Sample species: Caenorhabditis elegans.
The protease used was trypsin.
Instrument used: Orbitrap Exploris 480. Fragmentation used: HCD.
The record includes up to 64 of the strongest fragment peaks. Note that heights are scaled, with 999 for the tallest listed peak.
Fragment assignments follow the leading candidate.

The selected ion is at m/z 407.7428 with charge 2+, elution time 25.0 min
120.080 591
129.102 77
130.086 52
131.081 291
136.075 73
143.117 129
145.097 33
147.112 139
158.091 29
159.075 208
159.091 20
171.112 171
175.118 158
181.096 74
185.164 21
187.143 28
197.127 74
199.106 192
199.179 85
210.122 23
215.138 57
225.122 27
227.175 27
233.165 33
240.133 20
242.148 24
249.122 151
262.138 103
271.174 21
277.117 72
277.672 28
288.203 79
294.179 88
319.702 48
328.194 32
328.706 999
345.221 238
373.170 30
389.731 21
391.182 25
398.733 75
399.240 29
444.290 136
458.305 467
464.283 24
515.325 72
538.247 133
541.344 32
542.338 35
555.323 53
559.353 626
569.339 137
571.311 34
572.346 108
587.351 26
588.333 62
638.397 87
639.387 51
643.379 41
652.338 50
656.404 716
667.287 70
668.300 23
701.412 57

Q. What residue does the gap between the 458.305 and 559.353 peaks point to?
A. Subtraction gives 101.048, which matches the residue mass of threonine (T) (101.048).

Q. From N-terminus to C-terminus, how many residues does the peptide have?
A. Its length is 8 residues.

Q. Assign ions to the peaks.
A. 175.118 is y1 | 288.203 is y2 | 345.221 is y3 | 458.305 is y4 | 559.353 is y5 | 656.404 is y6 | 328.706 is y6++ | 159.075 is b2 | 158.091 is y1-NH3 | 271.174 is y2-NH3 | 328.194 is y3-NH3 | 541.344 is y5-H2O | 638.397 is y6-H2O | 319.702 is y6-H2O++ | 131.081 is a2 | 398.733 is parent-H2O++ | 143.117 is IG-CO internal | 171.112 is IG internal | 181.096 is TP-H2O internal | 187.143 is TI-CO internal | 197.127 is TI-H2O internal | 199.106 is TP internal | 215.138 is TI internal

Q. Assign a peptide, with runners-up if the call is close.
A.
1. GTPTIGIR (prob. 0.99)

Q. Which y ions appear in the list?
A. y1, y2, y3, y4, y5 and y6.

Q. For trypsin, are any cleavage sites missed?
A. No site was missed.

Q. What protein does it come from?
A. Saccharopine dehydrogenase (aass-1, U4PFH6), residues 28 to 35.